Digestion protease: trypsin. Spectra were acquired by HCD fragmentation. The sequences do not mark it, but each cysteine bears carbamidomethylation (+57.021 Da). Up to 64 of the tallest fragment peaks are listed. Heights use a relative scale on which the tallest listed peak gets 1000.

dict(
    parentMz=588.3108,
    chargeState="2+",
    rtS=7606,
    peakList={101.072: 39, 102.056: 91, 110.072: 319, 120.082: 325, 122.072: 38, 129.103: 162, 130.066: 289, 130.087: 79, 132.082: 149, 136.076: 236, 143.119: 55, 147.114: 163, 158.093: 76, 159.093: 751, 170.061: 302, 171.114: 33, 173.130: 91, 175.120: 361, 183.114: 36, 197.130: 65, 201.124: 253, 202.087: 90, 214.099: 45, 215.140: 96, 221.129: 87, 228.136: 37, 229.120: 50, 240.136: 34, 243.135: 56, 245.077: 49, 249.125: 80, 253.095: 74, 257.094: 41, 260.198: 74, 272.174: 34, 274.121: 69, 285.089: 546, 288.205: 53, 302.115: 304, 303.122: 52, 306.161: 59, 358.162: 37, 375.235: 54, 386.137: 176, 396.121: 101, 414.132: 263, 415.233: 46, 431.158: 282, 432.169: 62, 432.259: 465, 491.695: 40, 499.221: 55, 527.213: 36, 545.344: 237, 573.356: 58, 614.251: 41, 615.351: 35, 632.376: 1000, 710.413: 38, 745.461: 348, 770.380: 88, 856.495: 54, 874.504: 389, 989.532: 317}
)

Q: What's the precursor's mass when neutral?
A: 1174.607 Da, where the mass equals 2 times (m/z − 1.00728).

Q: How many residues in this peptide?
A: The peptide is 10 residues long.

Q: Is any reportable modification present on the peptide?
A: The answer is no.

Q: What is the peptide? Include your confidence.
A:
#1 WDEISIGSLR (firm, 99%)

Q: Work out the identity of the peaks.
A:
y1 +R 175.120
y2 +L 288.205
y3 +S 375.235
y4 +G 432.259
y5 +I 545.344
y6 +S 632.376
y7 +I 745.461
y8 +E 874.504
y9 +D 989.532
b2 +WD 302.115
b3 +E 431.158
y1-17 158.093
y4-17 415.233
y6-17 615.351
y8-18 856.495
a2 274.121
int(IG-28) 143.119
int(IG) 171.114
int(IS-28) 173.130
int(IS-18) 183.114
int(IS) 201.124
int(EI-28) 215.140
int(EI) 243.135
int(DE) 245.077
int(DEI) 358.162
imm. E 102.056
imm. W 159.093

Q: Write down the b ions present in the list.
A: b2 and b3.

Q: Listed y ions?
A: y1, y2, y3, y4, y5, y6, y7, y8 and y9.

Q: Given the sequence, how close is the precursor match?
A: Calculated m/z: 588.3064; error: +7.5 ppm.